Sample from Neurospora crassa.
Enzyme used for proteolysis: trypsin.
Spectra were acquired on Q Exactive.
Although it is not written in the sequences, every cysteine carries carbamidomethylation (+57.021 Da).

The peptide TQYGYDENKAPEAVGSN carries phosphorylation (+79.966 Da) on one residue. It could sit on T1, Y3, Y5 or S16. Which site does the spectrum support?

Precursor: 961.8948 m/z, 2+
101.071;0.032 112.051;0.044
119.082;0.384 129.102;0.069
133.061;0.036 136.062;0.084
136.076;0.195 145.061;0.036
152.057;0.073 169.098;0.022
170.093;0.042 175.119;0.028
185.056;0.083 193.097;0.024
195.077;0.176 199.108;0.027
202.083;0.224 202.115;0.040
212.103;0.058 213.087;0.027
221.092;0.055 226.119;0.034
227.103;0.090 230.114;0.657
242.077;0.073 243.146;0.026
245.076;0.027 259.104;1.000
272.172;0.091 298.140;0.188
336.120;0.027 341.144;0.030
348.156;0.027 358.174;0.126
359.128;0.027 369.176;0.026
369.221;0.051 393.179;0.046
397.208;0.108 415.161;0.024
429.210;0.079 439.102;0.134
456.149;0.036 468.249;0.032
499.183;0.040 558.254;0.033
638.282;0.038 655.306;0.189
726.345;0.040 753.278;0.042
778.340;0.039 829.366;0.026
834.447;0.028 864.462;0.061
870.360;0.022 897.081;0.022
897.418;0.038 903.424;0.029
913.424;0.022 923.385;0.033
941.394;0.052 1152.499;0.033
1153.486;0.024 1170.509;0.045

The site turns out to be S16: TQYGYDENKAPEAVGS[+79.9663]N. S16 fits y4 at 456.149, y7 at 753.278 and b10 at 1170.509; the alternative, Y5, fails to. There is a fit between b3 at 393.179, y7 at 753.278 and b10 at 1170.509 and S16, and none between b3 at 393.179, y7 at 753.278 and b10 at 1170.509 and Y3. There is a fit between b2 at 230.114, b3 at 393.179 and b10 at 1170.509 and S16, and none between b2 at 230.114, b3 at 393.179 and b10 at 1170.509 and T1.

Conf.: 0.99
Matched peaks:
ion	m/z
imm Q	101.071
y1	133.061
imm Y	136.076
AP internal	169.098
YG-CO internal	193.097
PE-CO internal	199.108
y2-H3PO4	202.083
b2-H2O	212.103
b2-NH3	213.087
YG internal	221.092
PE internal	227.103
b2	230.114
NK internal	243.146
DE internal	245.076
y3-H3PO4	259.104
APE internal	298.140
GYD internal	336.120
y4-H3PO4	358.174
APEA internal	369.176
b3	393.179
PEAV internal	397.208
y5-H3PO4	429.210
y4	456.149
YGYD internal	499.183
y6-H3PO4	558.254
y7-H3PO4	655.306
y8-H3PO4	726.345
y7	753.278
b10-H2O	1152.499
b10-NH3	1153.486
b10	1170.509